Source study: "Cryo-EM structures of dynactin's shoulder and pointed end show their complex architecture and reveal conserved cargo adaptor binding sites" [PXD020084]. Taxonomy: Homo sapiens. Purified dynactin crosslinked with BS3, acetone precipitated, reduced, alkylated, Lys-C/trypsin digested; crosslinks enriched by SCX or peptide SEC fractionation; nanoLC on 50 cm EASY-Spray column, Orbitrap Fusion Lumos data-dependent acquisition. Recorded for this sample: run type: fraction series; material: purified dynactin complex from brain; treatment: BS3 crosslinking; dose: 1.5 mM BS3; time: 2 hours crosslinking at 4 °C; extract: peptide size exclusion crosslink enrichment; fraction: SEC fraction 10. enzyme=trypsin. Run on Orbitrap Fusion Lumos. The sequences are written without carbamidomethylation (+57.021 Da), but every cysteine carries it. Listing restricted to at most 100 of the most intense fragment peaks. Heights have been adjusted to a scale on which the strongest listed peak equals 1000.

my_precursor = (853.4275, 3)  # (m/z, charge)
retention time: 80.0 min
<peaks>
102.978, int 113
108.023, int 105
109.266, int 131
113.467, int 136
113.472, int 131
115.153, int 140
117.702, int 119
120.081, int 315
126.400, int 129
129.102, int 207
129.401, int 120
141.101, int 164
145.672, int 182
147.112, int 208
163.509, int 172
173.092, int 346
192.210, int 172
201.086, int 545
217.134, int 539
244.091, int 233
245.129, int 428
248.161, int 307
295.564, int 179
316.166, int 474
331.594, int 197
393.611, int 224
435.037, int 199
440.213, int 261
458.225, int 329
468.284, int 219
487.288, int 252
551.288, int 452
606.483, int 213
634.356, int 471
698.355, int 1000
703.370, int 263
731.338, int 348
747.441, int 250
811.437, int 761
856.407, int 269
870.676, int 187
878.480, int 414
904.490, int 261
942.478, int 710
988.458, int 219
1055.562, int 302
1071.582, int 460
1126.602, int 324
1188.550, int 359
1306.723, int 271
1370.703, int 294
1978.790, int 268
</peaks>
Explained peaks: 120.081 (Imm-F) | 129.102 (y1-18) | 147.112 (y1) | 173.092 (a2) | 201.086 (b2) | 217.134 (PF-28 internal) | 244.091 (NE internal) | 245.129 (PF internal) | 248.161 (y2) | 316.166 (PFA internal) | 440.213 (b5-18) | 458.225 (b5) | 487.288 (y5-64) | 551.288 (y5) | 634.356 (y6-64) | 698.355 (y6) | 731.338 (PLYNNE internal) | 747.441 (y7-64) | 811.437 (y7) | 878.480 (y8-64) | 942.478 (y8) | 1055.562 (y9) | 1126.602 (y10) | 1188.550 (b11) | 1306.723 (y12-64) | 1370.703 (y12)
Possible identities:
#1 AELGSPLYNNEPFAIMLFGM[Oxidation]VTK (near certain, 99%)
Error: +0.4 ppm; Explained intensity: 68%; Residues the ladder does not order: A1-E2, L3-S5, P6-E11, P12-F13, G19-V21